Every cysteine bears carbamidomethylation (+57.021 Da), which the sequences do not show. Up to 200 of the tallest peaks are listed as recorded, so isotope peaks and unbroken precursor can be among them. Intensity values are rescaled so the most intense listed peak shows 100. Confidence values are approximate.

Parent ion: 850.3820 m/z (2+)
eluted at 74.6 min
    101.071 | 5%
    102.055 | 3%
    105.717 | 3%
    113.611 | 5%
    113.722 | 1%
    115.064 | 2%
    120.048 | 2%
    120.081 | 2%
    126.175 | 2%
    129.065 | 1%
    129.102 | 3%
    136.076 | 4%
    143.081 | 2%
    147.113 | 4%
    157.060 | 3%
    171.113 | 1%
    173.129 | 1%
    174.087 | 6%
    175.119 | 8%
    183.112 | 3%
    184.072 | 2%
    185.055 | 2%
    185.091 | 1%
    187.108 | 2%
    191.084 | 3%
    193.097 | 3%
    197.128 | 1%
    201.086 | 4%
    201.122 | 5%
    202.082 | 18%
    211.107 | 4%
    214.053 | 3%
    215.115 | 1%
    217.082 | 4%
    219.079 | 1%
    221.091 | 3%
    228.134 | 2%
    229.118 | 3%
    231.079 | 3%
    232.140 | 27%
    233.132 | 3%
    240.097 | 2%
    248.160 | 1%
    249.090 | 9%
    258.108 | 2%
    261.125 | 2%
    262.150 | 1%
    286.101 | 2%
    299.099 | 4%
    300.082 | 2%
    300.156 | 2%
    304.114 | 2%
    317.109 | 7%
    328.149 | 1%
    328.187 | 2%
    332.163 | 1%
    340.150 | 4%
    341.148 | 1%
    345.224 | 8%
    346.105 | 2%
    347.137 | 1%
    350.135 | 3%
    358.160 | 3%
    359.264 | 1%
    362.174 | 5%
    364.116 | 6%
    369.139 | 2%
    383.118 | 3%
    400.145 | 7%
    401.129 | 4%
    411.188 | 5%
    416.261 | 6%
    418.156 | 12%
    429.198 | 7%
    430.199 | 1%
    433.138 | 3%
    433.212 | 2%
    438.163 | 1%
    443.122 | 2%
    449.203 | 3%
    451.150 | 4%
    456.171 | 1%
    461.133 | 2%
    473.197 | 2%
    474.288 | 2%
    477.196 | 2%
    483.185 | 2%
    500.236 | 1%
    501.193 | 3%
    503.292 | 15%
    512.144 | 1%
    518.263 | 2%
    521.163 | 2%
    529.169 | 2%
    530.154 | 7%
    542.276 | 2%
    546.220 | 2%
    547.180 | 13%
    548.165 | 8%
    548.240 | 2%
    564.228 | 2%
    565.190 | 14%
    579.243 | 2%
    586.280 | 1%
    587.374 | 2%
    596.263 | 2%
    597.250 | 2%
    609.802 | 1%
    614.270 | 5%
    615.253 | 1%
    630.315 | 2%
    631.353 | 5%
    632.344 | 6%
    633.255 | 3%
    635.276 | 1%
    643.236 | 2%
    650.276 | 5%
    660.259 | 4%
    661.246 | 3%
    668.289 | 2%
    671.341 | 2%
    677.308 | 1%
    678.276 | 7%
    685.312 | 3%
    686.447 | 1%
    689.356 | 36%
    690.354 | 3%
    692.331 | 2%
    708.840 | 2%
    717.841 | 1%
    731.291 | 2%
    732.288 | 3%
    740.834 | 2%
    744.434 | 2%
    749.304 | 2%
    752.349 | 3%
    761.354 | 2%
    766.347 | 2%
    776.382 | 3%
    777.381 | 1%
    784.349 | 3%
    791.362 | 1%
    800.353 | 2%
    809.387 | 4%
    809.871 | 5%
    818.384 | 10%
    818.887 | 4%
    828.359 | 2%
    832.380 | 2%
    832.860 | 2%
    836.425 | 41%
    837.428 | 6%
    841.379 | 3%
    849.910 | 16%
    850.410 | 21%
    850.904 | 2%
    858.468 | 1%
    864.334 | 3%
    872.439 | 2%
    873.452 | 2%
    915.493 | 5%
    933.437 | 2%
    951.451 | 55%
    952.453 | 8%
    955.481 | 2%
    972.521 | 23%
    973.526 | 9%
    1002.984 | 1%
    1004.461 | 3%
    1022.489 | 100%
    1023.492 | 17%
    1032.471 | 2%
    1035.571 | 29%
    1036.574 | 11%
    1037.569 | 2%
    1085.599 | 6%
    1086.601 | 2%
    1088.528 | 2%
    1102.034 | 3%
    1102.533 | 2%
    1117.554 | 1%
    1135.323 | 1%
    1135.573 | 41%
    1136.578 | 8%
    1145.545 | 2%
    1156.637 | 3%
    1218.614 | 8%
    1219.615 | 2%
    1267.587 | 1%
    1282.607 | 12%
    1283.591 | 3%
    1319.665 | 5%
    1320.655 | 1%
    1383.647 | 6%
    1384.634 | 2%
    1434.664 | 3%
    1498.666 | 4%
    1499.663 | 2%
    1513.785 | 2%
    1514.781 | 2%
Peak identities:
y1 +R 175.119
y2 +G 232.140
y3 +I 345.224
y4 +A 416.261
y5 +S 503.292
y7 +GE 689.356
y8 +F 836.425
y9 +D 951.451
y10 +A 1022.489
y11 +I 1135.573
y12 +M(ox) 1282.607
y13 +T 1383.647
y13++ 692.331
b2 +NS 202.082
b3 +D 317.109
b4 +T 418.156
b5 +M(ox) 565.190
b6 +I 678.276
b8 +AD 864.334
y2-NH3 215.115
y7-H2O 671.341
y9-H2O 933.437
y11-H2O 1117.554
y12-CH4SO 1218.614
y13-CH4SO 1319.665
y14-H2O++ 740.834
y15-H2O++ 784.349
b2-H2O 184.072
b2-NH3 185.055
b3-H2O 299.099
b3-NH3 300.082
b4-H2O 400.145
b4-NH3 401.129
b5-CH4SO 501.193
b5-H2O 547.180
b5-NH3 548.165
b6-H2O 660.259
b6-NH3 661.246
b7-CH4SO 685.312
b7-NH3 732.288
a2 174.087
a6 650.276
prec-CH4SO++ 818.384
prec-H2O++ 841.379
int(IG) 171.113
int(DT) 217.082
int(TM(ox)-H2O) 231.079
int(M(ox)I-CO) 233.132
int(TM(ox)) 249.090
int(M(ox)I) 261.125
int(SDT-H2O) 286.101
int(IAD) 300.156
int(SDT) 304.114
int(M(ox)IA) 332.163
int(DTM(ox)-H2O) 346.105
int(TM(ox)I) 362.174
int(DTM(ox)) 364.116
int(TM(ox)IA) 433.212
int(SDTM(ox)) 451.150
imm E 102.055
imm F 120.081
y7 iso1 690.354
prec-CH4SO++ iso1 818.887
y8 iso1 837.428
y9 iso1 952.453
y10 iso1 1023.492
y11 iso1 1136.578
y12-CH4SO iso1 1219.615
Best match: NSDTM(ox)IADFGESAIGR
Conf.: 99%
PTMs: oxidation on M5 | Chemical formula: C69H110N20O28S | Error: -1.5 ppm | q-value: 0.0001 | From protein: Alkaline/neutral invertase (AXG93_2528s2080, A0A176WNW2) | Protein positions: 218-233 | Species: Marchantia polymorpha

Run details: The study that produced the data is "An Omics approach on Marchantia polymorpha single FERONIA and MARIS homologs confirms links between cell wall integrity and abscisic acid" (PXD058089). Species sampled: Marchantia polymorpha. Sample conditions: run type: fraction series; material: thallus with rhizoids; pooled conditions: Tak-1, Tak-2, Mpfer-1, Mpmri-1; extract: strong cation exchange fractionation; fraction: SCX fraction 5. The proteins had been digested by trypsin. Instrument and fragmentation method: Q Exactive Plus, HCD.